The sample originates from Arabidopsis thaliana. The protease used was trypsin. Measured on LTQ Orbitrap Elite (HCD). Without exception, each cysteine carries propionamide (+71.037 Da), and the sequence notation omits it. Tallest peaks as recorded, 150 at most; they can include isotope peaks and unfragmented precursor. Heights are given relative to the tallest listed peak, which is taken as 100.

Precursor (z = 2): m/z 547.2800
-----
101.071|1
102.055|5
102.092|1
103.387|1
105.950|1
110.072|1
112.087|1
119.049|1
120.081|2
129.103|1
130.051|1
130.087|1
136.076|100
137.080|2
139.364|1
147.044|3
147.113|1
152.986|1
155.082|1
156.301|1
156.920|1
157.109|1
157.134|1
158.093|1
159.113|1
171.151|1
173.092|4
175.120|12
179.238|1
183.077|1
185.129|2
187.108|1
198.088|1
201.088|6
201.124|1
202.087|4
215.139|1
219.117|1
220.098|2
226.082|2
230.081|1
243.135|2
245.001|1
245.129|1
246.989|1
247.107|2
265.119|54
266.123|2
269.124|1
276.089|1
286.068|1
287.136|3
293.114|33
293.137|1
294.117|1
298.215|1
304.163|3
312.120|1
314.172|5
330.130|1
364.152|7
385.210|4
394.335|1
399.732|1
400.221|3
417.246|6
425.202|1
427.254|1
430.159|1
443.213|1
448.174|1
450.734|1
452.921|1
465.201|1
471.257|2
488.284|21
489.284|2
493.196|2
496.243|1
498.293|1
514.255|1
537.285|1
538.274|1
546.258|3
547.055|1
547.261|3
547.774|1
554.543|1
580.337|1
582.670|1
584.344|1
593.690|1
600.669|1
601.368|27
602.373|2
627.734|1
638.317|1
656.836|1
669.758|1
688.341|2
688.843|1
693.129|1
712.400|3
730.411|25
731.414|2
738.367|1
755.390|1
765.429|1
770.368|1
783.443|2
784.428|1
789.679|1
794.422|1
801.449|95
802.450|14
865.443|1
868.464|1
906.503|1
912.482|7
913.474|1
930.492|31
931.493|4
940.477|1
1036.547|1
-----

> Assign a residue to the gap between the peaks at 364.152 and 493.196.
The difference is 129.044, which corresponds to glutamate (E), residue mass 129.043.

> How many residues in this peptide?
A total of 9 residues.

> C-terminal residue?
R = arginine.

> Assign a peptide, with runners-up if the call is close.
YEAELALER - 0.99

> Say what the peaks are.
102.055 -> immonium E, 112.087 -> immonium R-NH3, 136.076 -> immonium Y, 137.080 -> immonium Y 13C, 157.109 -> y1-H2O, 157.134 -> internal LA-CO, 158.093 -> y1-NH3, 173.092 -> internal EA-CO, 175.120 -> y1, 183.077 -> internal EA-H2O, 185.129 -> internal LA, 201.088 -> internal EA, 215.139 -> internal EL-CO, 243.135 -> internal EL, 265.119 -> a2, 266.123 -> a2 13C, 287.136 -> y2-NH3, 293.114 -> b2, 294.117 -> b2 13C, 298.215 -> internal LAL, 304.163 -> y2, 312.120 -> internal EAE-H2O, 314.172 -> internal AEL, 330.130 -> internal EAE, 364.152 -> b3, 385.210 -> internal AELA, 400.221 -> y3-NH3, 417.246 -> y3, 427.254 -> internal ELAL, 443.213 -> internal EAEL, 465.201 -> a4, 471.257 -> y4-NH3, 488.284 -> y4, 489.284 -> y4 13C, 493.196 -> b4, 538.274 -> prec-H2O^2, 584.344 -> y5-NH3, 601.368 -> y5, 602.373 -> y5 13C, 712.400 -> y6-H2O, 730.411 -> y6, 731.414 -> y6 13C, 783.443 -> y7-H2O, 784.428 -> y7-NH3, 801.449 -> y7, 802.450 -> y7 13C, 912.482 -> y8-H2O, 930.492 -> y8, 931.493 -> y8 13C

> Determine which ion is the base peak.
The annotation at m/z 136.076 is immonium Y, which stands for the immonium ion of tyrosine.

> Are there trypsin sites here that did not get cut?
Missed cleavages: none.